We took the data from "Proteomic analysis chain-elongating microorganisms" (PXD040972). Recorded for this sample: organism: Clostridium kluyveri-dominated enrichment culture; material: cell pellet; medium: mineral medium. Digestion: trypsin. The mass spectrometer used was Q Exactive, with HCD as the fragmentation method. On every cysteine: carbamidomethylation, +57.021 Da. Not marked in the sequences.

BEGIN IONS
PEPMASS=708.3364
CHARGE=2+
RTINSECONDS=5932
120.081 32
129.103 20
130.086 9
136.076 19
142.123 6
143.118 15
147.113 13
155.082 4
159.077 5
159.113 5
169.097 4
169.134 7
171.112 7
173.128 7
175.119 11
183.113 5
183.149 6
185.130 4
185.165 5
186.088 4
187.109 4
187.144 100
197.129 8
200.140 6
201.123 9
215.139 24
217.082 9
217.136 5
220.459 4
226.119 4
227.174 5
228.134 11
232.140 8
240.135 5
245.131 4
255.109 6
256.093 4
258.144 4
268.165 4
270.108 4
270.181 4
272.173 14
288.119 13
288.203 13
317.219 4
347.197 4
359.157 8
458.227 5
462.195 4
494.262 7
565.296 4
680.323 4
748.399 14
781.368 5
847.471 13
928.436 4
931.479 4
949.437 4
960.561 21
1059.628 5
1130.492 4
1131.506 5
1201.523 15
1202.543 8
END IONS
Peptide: TIASDFTDAFAEK (secure, 99%)
Mods: none | Elemental formula: C63H94N14O23 | Share of listed intensity explained: 49% | Backbone bonds with an ion: 9 of 12 | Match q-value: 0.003 | Precursor neutral mass: 1414.658 Da | Peptide ends: one end was not made by the enzyme
Explained peaks: 187.144 [a2], 120.081 [imm. F], 215.139 [b2], 129.103 [y1-H2O], 1201.523 [y11], 288.119 [int TDA], 147.113 [y1], 130.086 [y1-NH3], 217.082 [int TD], 197.129 [b2-H2O], 494.262 [y4], 159.077 [int AS], 781.368 [y7], 565.296 [y5], 185.130 [int IA], 928.436 [y8], 1130.492 [y10], 270.108 [int TDA-H2O], 258.144 [y2-H2O], 347.197 [y3], 268.165 [b3-H2O], 680.323 [y6]